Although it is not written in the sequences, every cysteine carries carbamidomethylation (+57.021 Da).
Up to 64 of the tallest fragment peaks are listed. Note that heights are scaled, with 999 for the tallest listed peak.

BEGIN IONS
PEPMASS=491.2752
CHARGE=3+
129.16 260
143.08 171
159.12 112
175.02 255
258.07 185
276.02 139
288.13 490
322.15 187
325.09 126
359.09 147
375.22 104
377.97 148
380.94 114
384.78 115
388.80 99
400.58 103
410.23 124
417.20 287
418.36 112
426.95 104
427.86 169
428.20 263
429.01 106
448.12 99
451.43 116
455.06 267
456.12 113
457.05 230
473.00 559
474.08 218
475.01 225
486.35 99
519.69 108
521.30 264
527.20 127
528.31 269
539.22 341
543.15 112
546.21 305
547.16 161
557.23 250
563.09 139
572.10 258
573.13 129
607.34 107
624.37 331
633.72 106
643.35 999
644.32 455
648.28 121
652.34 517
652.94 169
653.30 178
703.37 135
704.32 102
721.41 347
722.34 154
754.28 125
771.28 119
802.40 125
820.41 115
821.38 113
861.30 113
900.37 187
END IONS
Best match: EGRPVLVGTTSVEK
Conf.: confident
PTMs: none
Mass error: -0.3 ppm
Share of listed intensity explained: 30%
Bonds covered: 7 of 13
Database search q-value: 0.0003
Taxon: Trichodesmium erythraeum
Precursor neutral mass: 1470.804 Da
Order not shown by the fragments: E1-G2, R3-V5, G8-T9, T10-S11, E13-K14
Ion assignments: 159.12 [a2], 258.07 [y2-H2O], 276.02 [y2], 325.09 [b3-H2O], 375.22 [y3], 521.30 [b5-H2O], 539.22 [b5], 546.21 [y5-NH3], 563.09 [y5], 643.35 [y12²⁺], 652.34 [b6], 721.41 [y7], 722.34 [y7 isotope], 820.41 [y8]

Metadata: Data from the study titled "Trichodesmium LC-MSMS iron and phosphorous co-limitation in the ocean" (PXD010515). Sampled organism(s): Trichodesmium erythraeum IMS101. Conditions of this sample: strain: IMS101. Cleaved with trypsin. Instrument used: Orbitrap Fusion. MS2 resolution: low (0.5 m/z tolerance).